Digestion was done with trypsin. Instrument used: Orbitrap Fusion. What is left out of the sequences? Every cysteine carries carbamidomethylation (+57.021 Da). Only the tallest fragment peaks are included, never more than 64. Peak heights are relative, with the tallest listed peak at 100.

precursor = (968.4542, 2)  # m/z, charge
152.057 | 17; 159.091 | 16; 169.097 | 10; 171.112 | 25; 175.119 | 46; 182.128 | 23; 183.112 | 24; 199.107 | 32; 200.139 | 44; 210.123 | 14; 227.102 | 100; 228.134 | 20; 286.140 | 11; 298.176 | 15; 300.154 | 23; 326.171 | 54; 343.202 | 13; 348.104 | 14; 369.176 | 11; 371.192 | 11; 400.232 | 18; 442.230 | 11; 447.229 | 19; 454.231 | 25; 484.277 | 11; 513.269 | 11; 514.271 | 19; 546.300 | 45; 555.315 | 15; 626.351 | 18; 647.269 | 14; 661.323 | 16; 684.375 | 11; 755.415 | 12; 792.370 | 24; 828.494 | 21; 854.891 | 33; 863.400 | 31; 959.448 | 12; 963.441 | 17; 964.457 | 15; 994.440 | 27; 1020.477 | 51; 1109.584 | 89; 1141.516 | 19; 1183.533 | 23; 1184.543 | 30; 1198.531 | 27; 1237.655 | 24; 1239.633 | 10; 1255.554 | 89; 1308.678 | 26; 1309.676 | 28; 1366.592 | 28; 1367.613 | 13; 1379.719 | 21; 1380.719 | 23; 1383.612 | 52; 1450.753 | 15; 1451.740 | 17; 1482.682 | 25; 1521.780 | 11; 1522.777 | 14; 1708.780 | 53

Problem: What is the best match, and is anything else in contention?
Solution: QVPEVQGGFMAMDVNTGR
Estimated confidence: confident, 98%
Not ruled out: none found

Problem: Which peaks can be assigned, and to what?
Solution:
ion	m/z
y(1)	175.12
y(4)	447.23
y(5)	546.30
y(6)	661.32
y(7)	792.37
y(8)	863.40
y(9)	994.44
y(10)	1141.52
y(11)	1198.53
y(12)	1255.55
y(13)	1383.61
y(14)	1482.68
y(16)	1708.78
y(16)^2+	854.89
b(2)	228.13
b(4)	454.23
y(13)-NH3	1366.59
b(2)-H2O	210.12
a(2)	200.14
parent-H2O^2+	959.45
int(VPE)	326.17
Apparently also in the isolation window: AVEIAAAAQPAWAAVNPQR [z=2] - b(2) 171.11, b(3) 300.15, y(3) 400.23, b(5) 484.28, y(4) 514.27, b(6) 555.32, b(7) 626.35, y(6) 684.38, y(7) 755.42, y(10) 1109.58, y(12) 1308.68, y(13) 1379.72, y(14) 1450.75, y(15) 1521.78